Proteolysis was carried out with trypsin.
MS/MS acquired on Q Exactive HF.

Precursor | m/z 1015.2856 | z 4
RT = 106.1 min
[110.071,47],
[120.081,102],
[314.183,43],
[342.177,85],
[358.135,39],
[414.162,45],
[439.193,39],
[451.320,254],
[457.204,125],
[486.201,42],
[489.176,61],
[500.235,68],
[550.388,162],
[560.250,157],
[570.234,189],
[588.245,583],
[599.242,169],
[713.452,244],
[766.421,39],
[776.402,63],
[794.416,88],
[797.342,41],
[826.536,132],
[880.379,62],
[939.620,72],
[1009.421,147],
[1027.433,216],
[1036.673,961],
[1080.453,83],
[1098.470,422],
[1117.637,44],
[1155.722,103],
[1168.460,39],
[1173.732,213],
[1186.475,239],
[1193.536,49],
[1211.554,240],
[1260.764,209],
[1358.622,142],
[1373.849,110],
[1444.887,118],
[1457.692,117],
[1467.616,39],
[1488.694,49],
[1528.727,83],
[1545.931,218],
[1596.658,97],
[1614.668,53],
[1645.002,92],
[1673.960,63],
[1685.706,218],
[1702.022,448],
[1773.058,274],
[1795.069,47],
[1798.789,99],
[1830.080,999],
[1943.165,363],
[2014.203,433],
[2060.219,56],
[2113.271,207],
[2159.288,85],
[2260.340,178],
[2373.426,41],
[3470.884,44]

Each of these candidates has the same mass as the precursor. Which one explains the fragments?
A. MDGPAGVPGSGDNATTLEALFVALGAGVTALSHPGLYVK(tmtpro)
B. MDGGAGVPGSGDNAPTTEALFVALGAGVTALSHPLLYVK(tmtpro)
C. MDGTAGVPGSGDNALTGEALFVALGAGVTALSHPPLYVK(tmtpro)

It is B, MDGGAGVPGSGDNAPTTEALFVALGAGVTALSHPLLYVK(tmtpro).

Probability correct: 99%
Fragment annotation: 1830.080 = y15; 1036.673 = y6; 588.245 = b7; 1702.022 = y13; 2014.203 = y17; 1943.165 = y16; 1773.058 = y14; 451.320 = y1; 713.452 = y3; 1186.475 = b14; 1545.931 = y11; 1685.706 = b19; 1173.732 = y7; 1260.764 = y8; 2113.271 = y18; 570.234 = b7-H2O; 2260.340 = y19; 550.388 = y2; 560.250 = a7; 826.536 = y4; 1444.887 = y10; 1373.849 = y9; 120.081 = imm(F); 1798.789 = b20; 1596.658 = b18-H2O; 1645.002 = y12; 939.620 = y5; 500.235 = internal PTTEA; 489.176 = b6; 1614.668 = b18; 110.071 = imm(H); 414.162 = internal PGSGD; 3470.884 = y32; 2373.426 = y20; 1168.460 = b14-H2O; 358.135 = internal GDNA; 1467.616 = b17-H2O